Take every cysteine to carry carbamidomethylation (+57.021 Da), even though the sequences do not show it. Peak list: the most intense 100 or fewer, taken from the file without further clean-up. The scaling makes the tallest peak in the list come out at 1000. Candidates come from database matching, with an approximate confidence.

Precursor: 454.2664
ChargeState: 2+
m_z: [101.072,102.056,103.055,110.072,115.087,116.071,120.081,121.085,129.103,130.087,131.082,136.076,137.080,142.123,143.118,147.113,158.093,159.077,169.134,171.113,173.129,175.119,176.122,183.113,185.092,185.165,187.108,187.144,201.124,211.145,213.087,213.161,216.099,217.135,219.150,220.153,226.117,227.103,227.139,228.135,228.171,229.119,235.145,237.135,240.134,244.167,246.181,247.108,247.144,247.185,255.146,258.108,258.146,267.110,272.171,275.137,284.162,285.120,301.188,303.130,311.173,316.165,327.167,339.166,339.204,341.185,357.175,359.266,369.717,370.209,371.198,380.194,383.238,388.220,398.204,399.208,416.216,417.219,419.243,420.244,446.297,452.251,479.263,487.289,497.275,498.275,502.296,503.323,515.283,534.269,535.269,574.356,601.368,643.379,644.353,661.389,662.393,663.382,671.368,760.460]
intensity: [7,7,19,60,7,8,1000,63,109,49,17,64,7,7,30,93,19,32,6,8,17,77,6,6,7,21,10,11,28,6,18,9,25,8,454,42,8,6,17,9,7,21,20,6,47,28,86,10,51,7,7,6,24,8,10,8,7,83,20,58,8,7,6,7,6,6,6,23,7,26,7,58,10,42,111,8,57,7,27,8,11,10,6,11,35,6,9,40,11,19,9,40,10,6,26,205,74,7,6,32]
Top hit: FVSAGSLVK
Match confidence: 99%
Modified residues: none; Calculated mass: 906.5175 Da; Error: +0.9 ppm; Share of listed intensity explained: 69%; Cleavages seen: 8 of 8; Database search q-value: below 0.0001; From protein: Alpha-aminoadipate reductase (lys-3, Q1K933); Residues: 1061-1069; Taxon: Neurospora crassa; Precursor neutral mass: 906.518 Da
Assignments: y1 = 147.113, y2 = 246.181, y3 = 359.266, y4 = 446.297, y5 = 503.323, y6 = 574.356, y7 = 661.389, y8 = 760.460, b2 = 247.144, y1-H2O = 129.103, y1-NH3 = 130.087, y2-H2O = 228.171, y7-H2O = 643.379, b3-H2O = 316.165, a2 = 219.150, internal SA-CO = 131.082, internal SA = 159.077, internal SL-CO = 173.129, internal SL-H2O = 183.113, internal LV-CO = 185.165, internal VS = 187.108, internal SL = 201.124, internal LV = 213.161, internal SAG = 216.099, internal VSA-H2O = 240.134, internal VSA = 258.146, internal SAGS = 303.130, immonium F = 120.081, immonium F isotope = 121.085, a2 isotope = 220.153, y2 isotope = 247.185, y7 isotope = 662.393

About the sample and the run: Source species: Neurospora crassa. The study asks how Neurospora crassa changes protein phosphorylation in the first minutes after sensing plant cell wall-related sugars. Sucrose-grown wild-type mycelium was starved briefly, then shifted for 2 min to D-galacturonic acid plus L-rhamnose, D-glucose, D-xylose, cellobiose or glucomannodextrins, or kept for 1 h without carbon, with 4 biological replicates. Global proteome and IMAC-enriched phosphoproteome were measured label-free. Sample details: strain: FGSC 2489; genotype: wild type; medium: Vogel's salts, pre-grown on 2% sucrose; treatment: D-galacturonic acid + L-rhamnose; dose: 1 mM each; time: 2 minute. Digested with trypsin. Instrument | Q Exactive.